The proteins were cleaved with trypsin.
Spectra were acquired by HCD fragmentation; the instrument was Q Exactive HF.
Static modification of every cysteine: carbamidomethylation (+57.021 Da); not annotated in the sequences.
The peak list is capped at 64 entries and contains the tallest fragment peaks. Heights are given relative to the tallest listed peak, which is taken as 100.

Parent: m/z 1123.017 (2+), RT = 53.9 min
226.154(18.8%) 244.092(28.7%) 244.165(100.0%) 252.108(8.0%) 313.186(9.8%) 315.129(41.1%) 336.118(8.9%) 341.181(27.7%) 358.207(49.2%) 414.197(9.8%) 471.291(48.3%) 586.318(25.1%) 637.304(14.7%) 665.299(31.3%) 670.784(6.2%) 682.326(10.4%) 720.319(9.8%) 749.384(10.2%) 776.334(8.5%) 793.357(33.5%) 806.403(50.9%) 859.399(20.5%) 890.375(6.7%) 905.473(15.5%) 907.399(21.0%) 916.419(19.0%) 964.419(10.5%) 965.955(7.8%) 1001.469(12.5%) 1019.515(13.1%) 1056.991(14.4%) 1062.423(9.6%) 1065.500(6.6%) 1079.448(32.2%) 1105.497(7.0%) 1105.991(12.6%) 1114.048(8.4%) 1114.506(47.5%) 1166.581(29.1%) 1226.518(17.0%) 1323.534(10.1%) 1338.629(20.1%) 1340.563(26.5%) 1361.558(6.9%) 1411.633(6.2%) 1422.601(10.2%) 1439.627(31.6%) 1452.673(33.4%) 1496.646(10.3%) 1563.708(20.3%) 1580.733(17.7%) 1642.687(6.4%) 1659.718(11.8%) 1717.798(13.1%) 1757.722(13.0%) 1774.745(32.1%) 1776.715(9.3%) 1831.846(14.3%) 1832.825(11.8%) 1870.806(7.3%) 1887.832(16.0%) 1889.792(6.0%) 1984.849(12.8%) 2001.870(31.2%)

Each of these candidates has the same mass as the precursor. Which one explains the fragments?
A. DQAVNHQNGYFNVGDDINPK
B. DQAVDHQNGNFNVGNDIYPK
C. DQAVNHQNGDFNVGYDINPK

C, peptide DQAVNHQNGDFNVGYDINPK. The b and y ions that match come to 25 for A, 22 for B and 37 for C.

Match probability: 0.99
Interpreted peaks: y2-H2O 226.154 | b2 244.092 | y2 244.165 | int NH 252.108 | b3 315.129 | int GYD 336.118 | y3-NH3 341.181 | y3 358.207 | b4 414.197 | y4 471.291 | y5 586.318 | a6 637.304 | b6 665.299 | b12++ 670.784 | b13++ 720.319 | y6 749.384 | b7-NH3 776.334 | b7 793.357 | y7 806.403 | y15++ 859.399 | b8-NH3 890.375 | y8 905.473 | b8 907.399 | y16++ 916.419 | b9 964.419 | y17++ 965.955 | y18++ 1001.469 | y9 1019.515 | y19-NH3++ 1056.991 | b10-NH3 1062.423 | y19++ 1065.500 | b10 1079.448 | p-NH3++ 1114.506 | y10 1166.581 | b11 1226.518 | b12-NH3 1323.534 | y12 1338.629 | b12 1340.563 | a13 1411.633 | b13-NH3 1422.601 | b13 1439.627 | y13 1452.673 | b14 1496.646 | y14-NH3 1563.708 | y14 1580.733 | b15-NH3 1642.687 | b15 1659.718 | y15 1717.798 | b16-NH3 1757.722 | b16 1774.745 | y16 1831.846 | b17-NH3 1870.806 | b17 1887.832 | b18-NH3 1984.849 | b18 2001.870